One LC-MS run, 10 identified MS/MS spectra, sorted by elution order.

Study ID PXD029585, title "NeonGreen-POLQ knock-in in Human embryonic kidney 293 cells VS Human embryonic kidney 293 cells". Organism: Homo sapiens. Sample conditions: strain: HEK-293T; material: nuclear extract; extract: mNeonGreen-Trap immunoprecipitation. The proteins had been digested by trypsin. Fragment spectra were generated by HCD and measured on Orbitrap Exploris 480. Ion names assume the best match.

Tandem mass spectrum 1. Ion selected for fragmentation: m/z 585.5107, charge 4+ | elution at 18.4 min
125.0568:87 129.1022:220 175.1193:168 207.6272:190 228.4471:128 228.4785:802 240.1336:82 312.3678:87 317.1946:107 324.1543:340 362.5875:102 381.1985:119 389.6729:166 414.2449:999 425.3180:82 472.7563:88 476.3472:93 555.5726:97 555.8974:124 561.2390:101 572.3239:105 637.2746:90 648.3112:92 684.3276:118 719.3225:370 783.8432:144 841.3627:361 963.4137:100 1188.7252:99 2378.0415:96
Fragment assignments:
- y1 +R, 175.1193
- y3 +AA, 317.1946
- y4 +P, 414.2449
- y4 2+, 207.6272
- b3 +SRH, 381.1985
- b5 2+ +HE, 324.1543
- b6 2+ +M, 389.6729
- b11 2+, 719.3225
- b12 2+ +E, 783.8432
- b13 2+ +D, 841.3627
- b13 3+, 561.2390
- b15 2+ +ED, 963.4137
- internal-PAA, 240.1336
Leading candidate: SRHHEMPREYNEDEDPAAR
ID confidence: 99%
Lower-ranked matches: none close
Molecular formula: C95H143N33O35S
Share of listed intensity explained: 56%
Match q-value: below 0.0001

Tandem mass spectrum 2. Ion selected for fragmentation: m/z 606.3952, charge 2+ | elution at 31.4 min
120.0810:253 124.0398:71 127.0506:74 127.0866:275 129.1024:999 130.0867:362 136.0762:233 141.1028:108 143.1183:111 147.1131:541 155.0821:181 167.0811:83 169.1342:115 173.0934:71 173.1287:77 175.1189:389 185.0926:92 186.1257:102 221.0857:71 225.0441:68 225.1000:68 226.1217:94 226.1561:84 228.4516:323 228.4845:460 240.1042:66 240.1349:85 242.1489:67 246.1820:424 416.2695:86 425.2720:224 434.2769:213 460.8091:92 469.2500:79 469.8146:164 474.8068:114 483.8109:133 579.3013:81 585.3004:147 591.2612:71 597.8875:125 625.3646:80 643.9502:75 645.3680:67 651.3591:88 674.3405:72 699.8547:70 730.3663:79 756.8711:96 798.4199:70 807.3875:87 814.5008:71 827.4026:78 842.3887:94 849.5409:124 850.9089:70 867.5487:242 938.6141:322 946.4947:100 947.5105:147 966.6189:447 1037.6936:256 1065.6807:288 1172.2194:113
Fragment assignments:
- y1 +K, 147.1131
- y2 +V, 246.1820
- y8, 814.5008
- b8, 867.5487
- b8 2+, 434.2769
- b9 +V, 966.6189
- b9 2+, 483.8109
- b10 +V, 1065.6807
- y1-H2O, 129.1024
- y1-NH3, 130.0867
- b8-H2O, 849.5409
- b8-H2O 2+, 425.2720
- b9-H2O 2+, 474.8068
- a9, 938.6141
- a10, 1037.6936
- prec-NH3 2+, 597.8875
Leading candidate: RKLPVVSSVVK
ID confidence: 90%
Lower-ranked matches: none close
Molecular formula: C55H102N16O14
Share of listed intensity explained: 46%
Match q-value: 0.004

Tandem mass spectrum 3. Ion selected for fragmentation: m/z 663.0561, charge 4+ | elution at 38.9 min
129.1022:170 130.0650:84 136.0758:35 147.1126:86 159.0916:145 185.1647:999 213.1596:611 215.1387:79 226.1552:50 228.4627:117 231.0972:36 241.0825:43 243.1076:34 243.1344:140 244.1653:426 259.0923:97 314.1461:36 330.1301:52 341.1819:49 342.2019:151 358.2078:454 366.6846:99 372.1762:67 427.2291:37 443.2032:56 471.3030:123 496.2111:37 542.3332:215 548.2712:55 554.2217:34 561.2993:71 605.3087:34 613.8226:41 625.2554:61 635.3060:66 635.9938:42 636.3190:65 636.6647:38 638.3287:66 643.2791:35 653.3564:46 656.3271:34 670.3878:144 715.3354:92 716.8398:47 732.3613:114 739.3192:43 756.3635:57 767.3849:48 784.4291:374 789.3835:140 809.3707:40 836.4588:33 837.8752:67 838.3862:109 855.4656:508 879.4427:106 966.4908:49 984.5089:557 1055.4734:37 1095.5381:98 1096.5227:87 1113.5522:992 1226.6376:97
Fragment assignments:
- y6, 635.3060
- y7 +P, 732.3613
- y7 2+, 366.6846
- y8 +G, 789.3835
- b8, 879.4427
- b16 2+, 809.3707
- b17 2+ +G, 837.8752
- y7-NH3, 715.3354
- b6-NH3, 638.3287
- immonium W, 159.0916
Leading candidate: QREGLASHPGPEDGADGWGPSTNSAR
ID confidence: 90%
Lower-ranked matches: none close
Molecular formula: C109H165N37O41
Share of listed intensity explained: 10%
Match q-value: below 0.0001
Apparently also in the isolation window: VLEEANQAINPK (2+, m/z 663.36): y1 147.1126, b2 213.1596, y2 244.1653, b3 342.2019, y3 358.2078, b6 656.3271, y6 670.3878, y7 784.4291, y8 855.4656, y9 984.5089, y10 1113.5522, y11 1226.6376

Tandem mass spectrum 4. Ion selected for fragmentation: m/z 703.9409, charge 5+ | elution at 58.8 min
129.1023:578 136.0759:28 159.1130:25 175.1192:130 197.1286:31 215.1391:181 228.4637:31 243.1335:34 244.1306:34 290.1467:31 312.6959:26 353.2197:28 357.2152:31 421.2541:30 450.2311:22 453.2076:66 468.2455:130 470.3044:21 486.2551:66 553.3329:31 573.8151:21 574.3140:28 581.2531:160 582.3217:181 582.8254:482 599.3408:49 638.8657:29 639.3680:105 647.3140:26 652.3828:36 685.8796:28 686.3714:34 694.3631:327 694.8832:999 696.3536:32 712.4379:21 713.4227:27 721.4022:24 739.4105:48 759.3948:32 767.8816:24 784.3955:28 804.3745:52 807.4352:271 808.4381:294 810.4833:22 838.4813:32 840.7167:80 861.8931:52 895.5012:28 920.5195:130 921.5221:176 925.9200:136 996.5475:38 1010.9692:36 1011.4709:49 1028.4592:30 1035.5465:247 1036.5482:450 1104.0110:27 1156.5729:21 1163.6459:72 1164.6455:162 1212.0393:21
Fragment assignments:
- y1 +R, 175.1192
- y3 +VF, 421.2541
- y6 +TFD, 784.3955
- y8 +ED, 1028.4592
- y9 +K, 1156.5729
- y10 2+ +H, 647.3140
- y13 2+ +GQE, 804.3745
- y14 2+ +D, 861.8931
- y16 2+ +GA, 925.9200
- y18 2+ +GL, 1010.9692
- y20 2+ +GE, 1104.0110
- y22 2+ +SE, 1212.0393
- y23 3+ +P, 840.7167
- b6, 652.3828
- b7 +S, 739.4105
- b8 +V, 838.4813
- b9 +G, 895.5012
- b10 +T, 996.5475
- b7-H2O, 721.4022
- b16-H2O 2+, 767.8816
- a8, 810.4833
- y18 2+ 13C, 1011.4709
Leading candidate: GIREPVSVGTPSEGEGLGADGQEHKEDTFDVFR
ID confidence: 90%
Lower-ranked matches: none close
Molecular formula: C150H231N43O55
Share of listed intensity explained: 14%
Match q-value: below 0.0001

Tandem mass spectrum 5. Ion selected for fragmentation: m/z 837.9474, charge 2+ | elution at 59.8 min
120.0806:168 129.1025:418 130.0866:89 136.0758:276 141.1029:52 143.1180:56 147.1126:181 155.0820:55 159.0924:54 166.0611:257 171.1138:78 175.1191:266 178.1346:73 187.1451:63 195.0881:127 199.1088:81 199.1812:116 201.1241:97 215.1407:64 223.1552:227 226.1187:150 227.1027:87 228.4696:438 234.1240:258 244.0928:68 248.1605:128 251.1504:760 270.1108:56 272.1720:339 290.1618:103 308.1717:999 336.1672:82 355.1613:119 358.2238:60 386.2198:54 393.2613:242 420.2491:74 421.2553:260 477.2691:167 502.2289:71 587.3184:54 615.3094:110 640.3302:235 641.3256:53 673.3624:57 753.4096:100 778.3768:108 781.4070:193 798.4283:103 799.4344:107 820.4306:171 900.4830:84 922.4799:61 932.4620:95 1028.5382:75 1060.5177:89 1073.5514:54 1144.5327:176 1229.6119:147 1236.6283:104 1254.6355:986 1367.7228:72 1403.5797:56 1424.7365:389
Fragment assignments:
- y1 +K, 147.1126
- y2 +T, 248.1605
- y4 +TA, 420.2491
- y5 +G, 477.2691
- y6 +Y, 640.3302
- y7 +L, 753.4096
- y8 +F, 900.4830
- y9 +Q, 1028.5382
- y11 +PE, 1254.6355
- y12 +L, 1367.7228
- y13 +G, 1424.7365
- y14 2+ +H, 781.4070
- b2 +LH, 251.1504
- b3 +G, 308.1717
- b4 +L, 421.2553
- b8, 922.4799
- y1-H2O, 129.1025
- y1-NH3, 130.0866
- y11-H2O, 1236.6283
- b3-H2O, 290.1618
- a2, 223.1552
- a4, 393.2613
- internal-GL-CO, 143.1180
- internal-GL, 171.1138
- internal-HG, 195.0881
- internal-PE-CO, 199.1088
- internal-PE, 227.1027
- internal-PEQ, 355.1613
- internal-PEQF, 502.2289
- internal-PEQFL, 615.3094
- internal-PEQFLY, 778.3768
- immonium F, 120.0806
- immonium Y, 136.0758
Leading candidate: LHGLPEQFLYGTATK
ID confidence: 99%
Lower-ranked matches: none close
Molecular formula: C78H119N19O22
Share of listed intensity explained: 66%
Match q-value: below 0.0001

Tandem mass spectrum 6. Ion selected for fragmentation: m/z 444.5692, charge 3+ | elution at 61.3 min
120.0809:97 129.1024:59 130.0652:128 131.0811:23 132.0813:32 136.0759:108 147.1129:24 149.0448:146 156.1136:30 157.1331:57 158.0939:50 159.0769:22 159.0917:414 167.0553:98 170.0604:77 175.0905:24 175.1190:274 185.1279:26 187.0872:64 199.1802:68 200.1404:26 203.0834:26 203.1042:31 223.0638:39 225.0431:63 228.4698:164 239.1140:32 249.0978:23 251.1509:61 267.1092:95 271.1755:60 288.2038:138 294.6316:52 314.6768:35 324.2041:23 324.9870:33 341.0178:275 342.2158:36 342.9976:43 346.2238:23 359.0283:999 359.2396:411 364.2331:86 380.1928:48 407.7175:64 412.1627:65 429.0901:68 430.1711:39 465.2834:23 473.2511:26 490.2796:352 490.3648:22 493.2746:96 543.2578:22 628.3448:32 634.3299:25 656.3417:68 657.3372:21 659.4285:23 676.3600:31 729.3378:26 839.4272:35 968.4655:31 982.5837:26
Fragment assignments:
- y1 +R, 175.1190
- y2 +L, 288.2038
- y3 +A, 359.2396
- y4 +M, 490.2796
- y5 +W, 676.3600
- y6 +Y, 839.4272
- y7 +E, 968.4655
- b3 +LLH, 364.2331
- b4 +E, 493.2746
- b5 +Y, 656.3417
- y1-NH3, 158.0939
- y2-NH3, 271.1755
- y3-NH3, 342.2158
- y4-NH3, 473.2511
- b3-H2O, 346.2238
- a2, 199.1802
- a4, 465.2834
- a5, 628.3448
- internal-AL-CO, 157.1331
- internal-MA-CO, 175.0905
- internal-AL, 185.1279
- internal-MA, 203.0834
- internal-HE-CO, 239.1140
- internal-HE-H2O, 249.0978
- internal-LH, 251.1509
- internal-HE, 267.1092
- internal-LHE, 380.1928
- internal-HEY-H2O, 412.1627
- internal-HEY, 430.1711
- internal-LHEY, 543.2578
- immonium Y, 136.0759
- immonium W, 159.0917
Leading candidate: LLHEYWMALR
ID confidence: 99%
Lower-ranked matches: none close
Molecular formula: C63H94N16O14S
Share of listed intensity explained: 50%
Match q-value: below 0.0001

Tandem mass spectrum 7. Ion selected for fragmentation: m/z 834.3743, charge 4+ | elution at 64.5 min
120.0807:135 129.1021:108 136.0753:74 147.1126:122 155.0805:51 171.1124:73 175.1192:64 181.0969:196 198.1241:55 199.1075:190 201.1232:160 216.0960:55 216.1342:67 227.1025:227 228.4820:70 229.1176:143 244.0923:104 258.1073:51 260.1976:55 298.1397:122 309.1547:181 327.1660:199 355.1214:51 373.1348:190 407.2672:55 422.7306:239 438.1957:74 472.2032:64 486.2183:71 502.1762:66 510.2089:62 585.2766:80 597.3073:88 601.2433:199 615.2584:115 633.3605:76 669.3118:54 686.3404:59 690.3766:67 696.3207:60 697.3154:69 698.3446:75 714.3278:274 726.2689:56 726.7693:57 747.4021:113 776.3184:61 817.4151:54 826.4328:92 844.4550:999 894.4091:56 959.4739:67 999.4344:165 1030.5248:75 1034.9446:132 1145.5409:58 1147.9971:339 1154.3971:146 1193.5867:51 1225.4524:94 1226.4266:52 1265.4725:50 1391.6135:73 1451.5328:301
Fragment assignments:
- y1 +K, 147.1126
- y2 +L, 260.1976
- y3 +F, 407.2672
- y5 +PE, 633.3605
- y6 +G, 690.3766
- y7 +G, 747.4021
- y8 +P, 844.4550
- y8 2+, 422.7306
- y9 +D, 959.4739
- y10 +A, 1030.5248
- y11 +D, 1145.5409
- y13 +DM, 1391.6135
- y13 2+, 696.3207
- y18 2+, 999.4344
- y19 2+ +A, 1034.9446
- y21 2+ +PE, 1147.9971
- b2 +VE, 229.1176
- b4 +DQ, 472.2032
- b5 +E, 601.2433
- b6 +L, 714.3278
- y1-H2O, 129.1021
- y8-H2O, 826.4328
- b6-NH3, 697.3154
- b8-H2O, 894.4091
- a2, 201.1232
- internal-PG, 155.0805
- internal-PT-CO, 171.1124
- internal-PT-H2O, 181.0969
- internal-PT, 199.1075
- internal-DQ-CO, 216.0960
- internal-PE, 227.1025
- internal-DQ, 244.0923
- internal-QE, 258.1073
- internal-PEA, 298.1397
- internal-PGGP, 309.1547
- internal-PTQ, 327.1660
- internal-EDQ-H2O, 355.1214
- internal-EDQ, 373.1348
- internal-PGGPE, 438.1957
- internal-DQEL, 486.2183
- internal-EDQE, 502.1762
- immonium F, 120.0807
Leading candidate: VEDQELPTQPEAPDEHQDMDADPGGPEFLK
ID confidence: 99%
Lower-ranked matches: none close
Molecular formula: C142H212N36O55S
Share of listed intensity explained: 77%
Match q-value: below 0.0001

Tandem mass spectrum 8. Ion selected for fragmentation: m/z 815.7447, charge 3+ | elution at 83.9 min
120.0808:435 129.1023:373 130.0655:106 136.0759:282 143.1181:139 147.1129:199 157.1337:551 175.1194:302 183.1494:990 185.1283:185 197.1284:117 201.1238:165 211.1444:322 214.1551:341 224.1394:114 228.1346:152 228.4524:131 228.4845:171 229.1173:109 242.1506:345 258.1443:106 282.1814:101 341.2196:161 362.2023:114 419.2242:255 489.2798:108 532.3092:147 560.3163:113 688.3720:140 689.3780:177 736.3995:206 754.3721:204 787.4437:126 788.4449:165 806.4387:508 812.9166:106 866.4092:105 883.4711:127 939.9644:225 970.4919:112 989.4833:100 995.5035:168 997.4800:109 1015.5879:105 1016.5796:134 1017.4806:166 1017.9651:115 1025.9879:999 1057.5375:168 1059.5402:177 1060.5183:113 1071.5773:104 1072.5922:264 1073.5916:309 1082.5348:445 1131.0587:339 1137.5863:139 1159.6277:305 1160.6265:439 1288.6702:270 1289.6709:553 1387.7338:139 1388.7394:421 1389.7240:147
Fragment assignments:
- y1 +K, 147.1129
- y3 +SQ, 362.2023
- y4 +G, 419.2242
- y5 +L, 532.3092
- y7 +GF, 736.3995
- y8 +F, 883.4711
- y9 +S, 970.4919
- y10 +S, 1057.5375
- y15 2+, 866.4092
- y16 2+ +F, 939.9644
- y17 2+ +D, 997.4800
- y18 2+ +G, 1025.9879
- y19 2+ +L, 1082.5348
- y20 2+ +P, 1131.0587
- y20 3+, 754.3721
- b2 +AL, 185.1283
- b3 +P, 282.1814
- y1-H2O, 129.1023
- y2-NH3, 258.1443
- y18-NH3 2+, 1017.4806
- a2, 157.1337
- immonium F, 120.0808
Leading candidate: ALPLGDFDRFQQSSFGFLGSQK
ID confidence: 99%
Lower-ranked matches: none close
Molecular formula: C112H165N29O33
Share of listed intensity explained: 38%
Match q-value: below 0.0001

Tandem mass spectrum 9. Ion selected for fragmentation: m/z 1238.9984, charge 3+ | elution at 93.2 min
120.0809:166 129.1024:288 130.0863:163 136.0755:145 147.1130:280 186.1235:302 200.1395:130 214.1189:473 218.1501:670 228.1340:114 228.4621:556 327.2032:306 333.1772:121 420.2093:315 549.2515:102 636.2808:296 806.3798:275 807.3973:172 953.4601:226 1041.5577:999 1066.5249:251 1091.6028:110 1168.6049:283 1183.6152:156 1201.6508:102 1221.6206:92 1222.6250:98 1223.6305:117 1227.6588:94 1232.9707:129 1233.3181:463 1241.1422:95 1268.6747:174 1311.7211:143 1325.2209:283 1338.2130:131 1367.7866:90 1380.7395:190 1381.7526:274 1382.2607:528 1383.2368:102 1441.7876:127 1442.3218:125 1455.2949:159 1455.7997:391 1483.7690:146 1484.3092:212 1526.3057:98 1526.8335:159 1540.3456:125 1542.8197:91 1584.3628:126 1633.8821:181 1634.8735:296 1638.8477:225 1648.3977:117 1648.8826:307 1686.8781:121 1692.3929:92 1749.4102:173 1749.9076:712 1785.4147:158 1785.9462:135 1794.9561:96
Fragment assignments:
- y1 +K, 147.1130
- y2 +A, 218.1501
- y3 +D, 333.1772
- y4 +S, 420.2093
- y5 +E, 549.2515
- y6 +S, 636.2808
- y8 +GL, 806.3798
- y9 +F, 953.4601
- y10 +L, 1066.5249
- y16, 1633.8821
- b2 +NV, 214.1189
- b3 +I, 327.2032
- b10, 1041.5577
- b13 +PLE, 1380.7395
- b22 2+, 1183.6152
- b24 2+ +LG, 1268.6747
- b25 2+ +L, 1325.2209
- b26 2+ +L, 1381.7526
- b27 2+ +F, 1455.2949
- b29 2+ +GL, 1540.3456
- b31 2+ +SE, 1648.3977
- b33 2+ +SD, 1749.4102
- y1-H2O, 129.1024
- y1-NH3, 130.0863
- y2-H2O, 200.1395
- y23-H2O 2+, 1223.6305
- y29-NH3 2+, 1542.8197
- a2, 186.1235
- prec-H2O 3+, 1232.9707
- prec-NH3 3+, 1233.3181
- internal-NL, 228.1340
- immonium F, 120.0809
- immonium Y, 136.0755
- b26 2+ 13C, 1382.2607
- b27 2+ 13C, 1455.7997
- y16 13C, 1634.8735
Leading candidate: NVIISSAAERPLEIRGPYDVANLGLLFGLSESDAK
ID confidence: 90%
Lower-ranked matches: none close
Molecular formula: C165H268N44O53
Share of listed intensity explained: 66%
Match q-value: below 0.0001

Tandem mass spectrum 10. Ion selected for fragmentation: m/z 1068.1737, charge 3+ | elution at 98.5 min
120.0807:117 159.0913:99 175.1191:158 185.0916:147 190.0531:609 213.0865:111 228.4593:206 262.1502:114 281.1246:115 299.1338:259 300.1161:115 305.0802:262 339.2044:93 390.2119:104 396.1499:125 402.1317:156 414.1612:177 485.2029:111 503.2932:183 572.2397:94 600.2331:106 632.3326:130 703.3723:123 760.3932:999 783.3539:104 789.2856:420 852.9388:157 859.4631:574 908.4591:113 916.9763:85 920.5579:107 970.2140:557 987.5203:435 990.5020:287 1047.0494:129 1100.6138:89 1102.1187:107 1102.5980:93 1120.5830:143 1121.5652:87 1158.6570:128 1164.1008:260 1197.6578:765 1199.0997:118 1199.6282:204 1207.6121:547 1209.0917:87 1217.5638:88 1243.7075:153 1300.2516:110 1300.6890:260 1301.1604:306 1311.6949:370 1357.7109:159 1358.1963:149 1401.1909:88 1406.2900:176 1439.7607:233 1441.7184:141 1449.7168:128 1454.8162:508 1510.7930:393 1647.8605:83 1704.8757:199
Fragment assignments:
- y1 +R, 175.1191
- y2 +S, 262.1502
- y3 +Q, 390.2119
- y4 +L, 503.2932
- y5 +E, 632.3326
- y6 +A, 703.3723
- y7 +G, 760.3932
- y8 +V, 859.4631
- y9 +Q, 987.5203
- y10 +L, 1100.6138
- y11 +P, 1197.6578
- y12 +N, 1311.6949
- y13 +Q, 1439.7607
- y14 +A, 1510.7930
- y15 +H, 1647.8605
- y16 +G, 1704.8757
- y16 2+, 852.9388
- y17 2+ +Q, 916.9763
- y18 2+ +F, 990.5020
- y19 2+ +I, 1047.0494
- y20 2+ +F, 1120.5830
- y21 2+ +S, 1164.1008
- y22 2+ +S, 1207.6121
- y25 2+ +SNW, 1401.1909
- y26 2+ +P, 1449.7168
- b1 +[+42.0106]-M[+15.9949], 190.0531
- b2 +D, 305.0802
- b3 +P, 402.1317
- b6 +SNW, 789.2856
- y17-NH3 2+, 908.4591
- y22-NH3 2+, 1199.0997
- internal-PS, 185.0916
- internal-DP, 213.0865
- internal-PSN-H2O, 281.1246
- internal-PSN, 299.1338
- internal-DPS, 300.1161
- internal-PLQ, 339.2044
- internal-DPSN, 414.1612
- immonium F, 120.0807
- immonium W, 159.0913
Leading candidate: [+42.0106]-M[+15.9949]DPSNWSSFIFQGHAQNPLQVGAELQSR
ID confidence: 99%
Lower-ranked matches: none close
Molecular formula: C140H208N40O45S
Share of listed intensity explained: 70%
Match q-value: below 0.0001